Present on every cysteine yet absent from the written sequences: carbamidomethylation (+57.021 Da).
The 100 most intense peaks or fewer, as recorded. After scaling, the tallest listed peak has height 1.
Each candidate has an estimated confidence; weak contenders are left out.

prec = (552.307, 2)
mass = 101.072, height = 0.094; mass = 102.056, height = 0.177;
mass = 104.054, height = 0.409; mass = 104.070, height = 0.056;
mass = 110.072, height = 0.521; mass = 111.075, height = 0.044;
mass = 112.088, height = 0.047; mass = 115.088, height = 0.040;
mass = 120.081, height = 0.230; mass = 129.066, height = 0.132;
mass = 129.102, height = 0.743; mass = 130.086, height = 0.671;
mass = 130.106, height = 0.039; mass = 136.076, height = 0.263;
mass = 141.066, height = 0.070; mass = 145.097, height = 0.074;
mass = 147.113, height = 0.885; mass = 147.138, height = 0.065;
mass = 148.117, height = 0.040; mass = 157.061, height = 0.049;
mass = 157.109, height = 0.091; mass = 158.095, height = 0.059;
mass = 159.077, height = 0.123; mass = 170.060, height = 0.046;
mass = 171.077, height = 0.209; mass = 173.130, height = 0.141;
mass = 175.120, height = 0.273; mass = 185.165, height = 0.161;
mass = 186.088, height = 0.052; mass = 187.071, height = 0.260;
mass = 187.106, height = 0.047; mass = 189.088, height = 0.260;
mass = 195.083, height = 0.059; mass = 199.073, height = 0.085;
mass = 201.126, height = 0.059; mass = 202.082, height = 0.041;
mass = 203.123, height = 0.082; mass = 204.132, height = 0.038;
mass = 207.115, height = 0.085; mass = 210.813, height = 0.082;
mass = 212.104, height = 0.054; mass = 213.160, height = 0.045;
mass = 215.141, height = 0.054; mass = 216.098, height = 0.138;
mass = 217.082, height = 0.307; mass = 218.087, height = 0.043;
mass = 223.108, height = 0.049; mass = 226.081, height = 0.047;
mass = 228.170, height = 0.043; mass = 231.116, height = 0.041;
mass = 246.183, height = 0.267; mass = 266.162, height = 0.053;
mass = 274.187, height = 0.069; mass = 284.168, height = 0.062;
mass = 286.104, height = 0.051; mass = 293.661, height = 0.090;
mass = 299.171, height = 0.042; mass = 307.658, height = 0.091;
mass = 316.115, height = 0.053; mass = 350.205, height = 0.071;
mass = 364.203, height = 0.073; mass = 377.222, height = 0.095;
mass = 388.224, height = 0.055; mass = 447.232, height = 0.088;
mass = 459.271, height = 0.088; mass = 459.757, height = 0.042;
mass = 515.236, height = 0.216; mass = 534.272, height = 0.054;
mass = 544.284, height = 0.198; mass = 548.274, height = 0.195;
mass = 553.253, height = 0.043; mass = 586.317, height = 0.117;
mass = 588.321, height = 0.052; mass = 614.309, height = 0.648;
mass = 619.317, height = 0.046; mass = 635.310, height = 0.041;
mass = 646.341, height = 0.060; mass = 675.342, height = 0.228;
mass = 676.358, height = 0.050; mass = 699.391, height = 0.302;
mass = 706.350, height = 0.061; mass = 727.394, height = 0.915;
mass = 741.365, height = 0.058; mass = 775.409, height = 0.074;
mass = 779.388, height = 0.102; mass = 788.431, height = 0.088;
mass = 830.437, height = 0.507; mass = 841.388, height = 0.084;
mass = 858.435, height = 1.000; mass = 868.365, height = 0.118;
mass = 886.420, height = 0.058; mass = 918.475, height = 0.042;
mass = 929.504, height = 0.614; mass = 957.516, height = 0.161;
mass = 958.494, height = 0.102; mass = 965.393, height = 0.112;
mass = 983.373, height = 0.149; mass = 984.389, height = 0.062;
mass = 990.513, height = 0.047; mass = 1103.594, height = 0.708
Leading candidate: RPTCVIMVK (98%)
Theoretical neutral mass: 1102.5991 Da
Precursor neutral mass: 1102.599 Da
Marked peaks: 147.113 (y1) | 246.183 (y2) | 377.222 (y3) | 515.236 (b4) | 614.309 (b5) | 307.658 (b5(2+)) | 727.394 (b6) | 364.203 (b6(2+)) | 858.435 (b7) | 129.102 (y1-18) | 130.086 (y1-17) | 228.170 (y2-18) | 929.504 (y8-18) | 586.317 (a5) | 830.437 (a7) | 104.054 (imm(M)) | 112.088 (imm(R-17)) | 130.106 (y1-18 M+1) | 148.117 (y1 M+1)

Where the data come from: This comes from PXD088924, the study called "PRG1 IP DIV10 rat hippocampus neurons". Organism: Rattus norvegicus. Conditions of this sample: material: primary hippocampal neurons, immunoprecipitate; time: 10 days in vitro. Protease used: trypsin. Spectrometer: Q Exactive HF-X. Multiply charged fragments may be listed at their singly charged m/z, since the data were charge-deconvoluted.